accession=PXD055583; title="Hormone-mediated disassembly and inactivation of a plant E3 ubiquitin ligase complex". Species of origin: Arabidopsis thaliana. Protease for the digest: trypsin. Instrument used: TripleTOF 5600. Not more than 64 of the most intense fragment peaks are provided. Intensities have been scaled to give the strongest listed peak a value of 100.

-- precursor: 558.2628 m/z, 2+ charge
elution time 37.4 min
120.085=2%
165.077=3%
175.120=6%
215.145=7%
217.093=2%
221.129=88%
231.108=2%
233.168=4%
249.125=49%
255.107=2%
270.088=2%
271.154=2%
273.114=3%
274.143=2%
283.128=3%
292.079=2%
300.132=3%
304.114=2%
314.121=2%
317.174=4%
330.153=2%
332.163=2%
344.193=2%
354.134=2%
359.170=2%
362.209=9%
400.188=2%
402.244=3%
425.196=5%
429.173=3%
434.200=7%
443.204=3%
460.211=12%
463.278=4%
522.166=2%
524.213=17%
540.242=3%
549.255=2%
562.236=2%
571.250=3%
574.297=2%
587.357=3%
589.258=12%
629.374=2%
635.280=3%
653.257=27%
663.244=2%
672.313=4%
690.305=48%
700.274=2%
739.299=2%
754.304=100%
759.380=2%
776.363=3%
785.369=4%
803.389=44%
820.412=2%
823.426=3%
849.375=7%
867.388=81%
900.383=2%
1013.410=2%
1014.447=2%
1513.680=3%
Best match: TFITESM[Oxidation]DR, probability 0.99
Modifications: oxidation on M7
Monoisotopic mass: 1114.4965 Da
Precursor mass error: +13.1 ppm
Backbone bonds with an ion: 6 of 8
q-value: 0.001
Residues whose order the peaks leave open: S6-D8
Peak identities:
175.120,y1+
221.129,a2+
231.108,b2-H2O+
249.125,b2+
273.114,y2-NH3+
344.193,b3-H2O+
362.209,b3+
425.196,y7-H2O++
434.200,y7++
524.213,y4+
549.255,precursor-H2O++
574.297,b5-H2O+
589.258,y5-CH4SO+
653.257,y5+
690.305,y6-CH4SO+
754.304,y6+
803.389,y7-CH4SO+
849.375,y7-H2O+
867.388,y7+
1014.447,y8+